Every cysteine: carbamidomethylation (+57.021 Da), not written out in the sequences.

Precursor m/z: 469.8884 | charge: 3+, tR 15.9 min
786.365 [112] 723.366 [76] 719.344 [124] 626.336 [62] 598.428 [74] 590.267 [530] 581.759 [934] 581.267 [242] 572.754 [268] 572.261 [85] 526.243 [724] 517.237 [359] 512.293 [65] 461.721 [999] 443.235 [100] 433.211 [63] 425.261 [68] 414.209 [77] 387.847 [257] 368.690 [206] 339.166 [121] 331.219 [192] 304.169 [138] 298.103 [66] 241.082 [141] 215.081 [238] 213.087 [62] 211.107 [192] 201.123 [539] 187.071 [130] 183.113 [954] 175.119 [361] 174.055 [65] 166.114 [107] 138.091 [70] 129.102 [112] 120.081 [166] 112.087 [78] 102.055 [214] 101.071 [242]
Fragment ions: y1 +R = 175.119, y2 +R = 331.219, y2(2+) = 166.114, y4(2+) +FE = 304.169, y5(2+) +E = 368.690, y6(2+) +E = 433.211, y7(2+) +G = 461.721, y8(2+) +Q(+0.98) = 526.243, y9(2+) +Q = 590.267, y3-NH3 = 443.235, y5-NH3 = 719.344, y8-H2O(2+) = 517.237, y9-H2O(2+) = 581.267, y9-NH3(2+) = 581.759, b2-H2O = 211.107, b3-H2O = 339.166, a1 = 102.055, a2 = 201.123, int(Q(+0.98)G) = 187.071, imm(Q) = 101.071, imm(R-NH3) = 112.087, imm(F) = 120.081
Peptide matches:
  EVQQ(+0.98)GEEFERR - high
PTMs: deamidation on Q4
Monoisotopic mass: 1406.6426 Da
Precursor mass error: +0.5 ppm
Matched intensity: 70%
Bond coverage: 8 of 10
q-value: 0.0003
Protein: Adenylate kinase isoenzyme 1 (AK1, P00568)
Location: 98-108
Species: Homo sapiens

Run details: Organism of origin: Homo sapiens. The sample: material: right atrium biopsy; clinical group: mitral valve regurgitation; fraction: 4. The protease used was trypsin. Fragment spectra were generated by HCD and measured on Q Exactive.